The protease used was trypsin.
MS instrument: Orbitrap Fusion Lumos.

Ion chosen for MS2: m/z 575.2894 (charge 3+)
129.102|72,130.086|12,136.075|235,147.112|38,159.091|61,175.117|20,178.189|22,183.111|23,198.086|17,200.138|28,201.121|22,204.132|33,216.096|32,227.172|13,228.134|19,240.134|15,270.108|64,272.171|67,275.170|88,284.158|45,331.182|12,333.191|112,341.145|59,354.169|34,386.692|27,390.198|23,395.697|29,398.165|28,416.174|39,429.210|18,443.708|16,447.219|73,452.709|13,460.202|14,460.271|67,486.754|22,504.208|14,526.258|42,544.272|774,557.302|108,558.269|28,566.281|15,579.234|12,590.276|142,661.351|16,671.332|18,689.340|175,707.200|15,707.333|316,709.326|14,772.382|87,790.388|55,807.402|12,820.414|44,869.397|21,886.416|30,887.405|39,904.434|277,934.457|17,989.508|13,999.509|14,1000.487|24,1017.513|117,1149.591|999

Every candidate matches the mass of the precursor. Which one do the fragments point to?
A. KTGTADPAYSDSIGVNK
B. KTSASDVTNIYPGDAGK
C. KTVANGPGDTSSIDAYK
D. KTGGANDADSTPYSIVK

Pick B, KTSASDVTNIYPGDAGK.

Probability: 99%
Labelled peaks: y1-H2O 129.102, y1-NH3 130.086, imm Y 136.075, y1 147.112, b3++ 159.091, int. VT-H2O 183.111, int. TN-H2O 198.086, int. NI-CO 200.138, int. VT 201.121, y2 204.132, int. TN 216.096, int. NI 228.134, int. PGD 270.108, y3 275.170, int. PGDA 341.145, y7++ 354.169, b8-H2O++ 386.692, y4 390.198, b8++ 395.697, int. PGDAG 398.165, y5-H2O 429.210, b9-H2O++ 443.708, y5 447.219, y6-H2O 526.258, y6 544.272, b6 590.276, a7 661.351, b7-H2O 671.332, b7 689.340, y7 707.333, b8-H2O 772.382, b8 790.388, y8 820.414, b9-H2O 886.416, b9-NH3 887.405, b9 904.434, y9 934.457, b10-H2O 999.509, b10-NH3 1000.487, b10 1017.513